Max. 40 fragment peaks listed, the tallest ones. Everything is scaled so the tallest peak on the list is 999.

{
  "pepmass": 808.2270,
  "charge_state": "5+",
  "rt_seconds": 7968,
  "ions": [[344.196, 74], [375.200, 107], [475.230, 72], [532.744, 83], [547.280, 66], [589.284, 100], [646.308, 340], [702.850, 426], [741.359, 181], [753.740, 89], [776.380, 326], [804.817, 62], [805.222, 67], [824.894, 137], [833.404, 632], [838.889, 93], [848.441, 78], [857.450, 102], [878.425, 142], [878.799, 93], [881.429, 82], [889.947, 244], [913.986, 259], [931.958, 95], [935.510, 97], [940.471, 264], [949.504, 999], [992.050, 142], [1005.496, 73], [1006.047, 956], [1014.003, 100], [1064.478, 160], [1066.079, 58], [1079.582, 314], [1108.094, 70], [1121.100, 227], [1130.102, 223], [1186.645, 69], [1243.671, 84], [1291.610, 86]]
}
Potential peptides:
1. GTFEETVPRAPRVSVSLALFTLNFLNIDAHGHTAAER (90%)
Molecular formula: C180H282N52O54 | Precursor error: +1.7 ppm | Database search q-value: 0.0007 | Observed mass: 4036.099 Da | Order not fixed by the main ion series: G1-S16, G31-H32, T33-A34, A35-R37
Ions assigned: 949.504 (b18²⁺), 1006.047 (b19²⁺), 833.404 (y15²⁺), 702.850 (y13²⁺), 646.308 (y12²⁺), 776.380 (y14²⁺), 1079.582 (b20²⁺), 940.471 (y17²⁺), 913.986 (b17²⁺), 889.947 (y16²⁺), 1121.100 (b21-H2O²⁺), 1130.102 (b21²⁺), 741.359 (y7), 1064.478 (y10), 878.425 (y8), 824.894 (y15-NH3²⁺), 375.200 (y3), 857.450 (b16²⁺), 589.284 (y11²⁺), 1014.003 (y18²⁺), 931.958 (y17-NH3²⁺), 753.740 (b21³⁺), 1291.610 (y12), 1243.671 (b23²⁺), 532.744 (y10²⁺), 881.429 (y16-NH3²⁺), 848.441 (b16-H2O²⁺), 1005.496 (y18-NH3²⁺), 475.230 (y9²⁺), 1186.645 (b22²⁺), 547.280 (y5), 804.817 (precursor-NH3⁵⁺)

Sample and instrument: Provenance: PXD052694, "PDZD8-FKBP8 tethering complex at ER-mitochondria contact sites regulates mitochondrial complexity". The sample is from Mus musculus. The peptides come from proteins digested with trypsin. The spectra were recorded on Q Exactive.